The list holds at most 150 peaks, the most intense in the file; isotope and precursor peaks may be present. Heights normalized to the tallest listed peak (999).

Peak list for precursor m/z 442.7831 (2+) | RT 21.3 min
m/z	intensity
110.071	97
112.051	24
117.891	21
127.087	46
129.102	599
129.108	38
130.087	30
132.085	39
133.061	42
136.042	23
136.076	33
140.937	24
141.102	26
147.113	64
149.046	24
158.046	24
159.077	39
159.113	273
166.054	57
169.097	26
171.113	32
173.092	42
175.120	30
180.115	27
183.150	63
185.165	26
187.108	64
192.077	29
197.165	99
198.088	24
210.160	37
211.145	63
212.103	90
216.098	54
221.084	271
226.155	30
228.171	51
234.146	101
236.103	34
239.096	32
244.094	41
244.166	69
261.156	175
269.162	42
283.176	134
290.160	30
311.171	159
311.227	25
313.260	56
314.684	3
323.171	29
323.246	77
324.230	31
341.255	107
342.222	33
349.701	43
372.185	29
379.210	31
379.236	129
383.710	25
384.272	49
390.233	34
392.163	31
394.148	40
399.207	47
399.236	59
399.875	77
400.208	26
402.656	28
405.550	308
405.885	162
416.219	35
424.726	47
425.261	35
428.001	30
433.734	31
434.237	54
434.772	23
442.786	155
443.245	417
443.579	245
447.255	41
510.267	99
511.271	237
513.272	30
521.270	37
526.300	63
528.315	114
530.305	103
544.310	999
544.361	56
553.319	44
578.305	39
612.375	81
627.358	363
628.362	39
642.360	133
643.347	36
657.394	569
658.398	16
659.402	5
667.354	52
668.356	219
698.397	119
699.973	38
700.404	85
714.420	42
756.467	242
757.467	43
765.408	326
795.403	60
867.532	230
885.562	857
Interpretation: KVIPGGVSK
Match probability: 99%
Next best: none found
Modified residues: none
Precursor mass error: +2.9 ppm
Share of listed intensity explained: 32%
Backbone bonds with an ion: 7 of 8
From protein: SET-binding protein (SETBP1, Q9Y6X0)
Residues: 488-496
Protein's organism: Homo sapiens
Measured neutral mass: 883.552 Da
Residues the ladder does not order: G6-V7
Matched peaks: 129.102 y1-H2O | 130.087 y1-NH3 | 147.113 y1 | 187.108 y4-NH3(2+) | 210.160 b2-H2O | 211.145 b2-NH3 | 212.103 internal-PGG | 228.171 b2 | 234.146 y2 | 311.171 internal-PGGV | 313.260 a3 | 323.246 b3-H2O | 324.230 b3-NH3 | 341.255 b3 | 390.233 y4 | 442.786 precursor(2+) | 447.255 y5 | 526.300 y6-H2O | 544.310 y6 | 657.394 y7 | 658.398 y7+i | 659.402 y7+2i | 756.467 y8 | 757.467 y8+i

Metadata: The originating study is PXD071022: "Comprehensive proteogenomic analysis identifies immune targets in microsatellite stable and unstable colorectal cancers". The specimen is from Homo sapiens. Sample details: material: primary tumor tissue (colon); clinical group: gastrointestinal stromal tumor; extract: HLA class I peptides (W6/32 immunoprecipitation). No protease digestion was performed before the peptides were measured. Spectra were acquired on Orbitrap Ascend.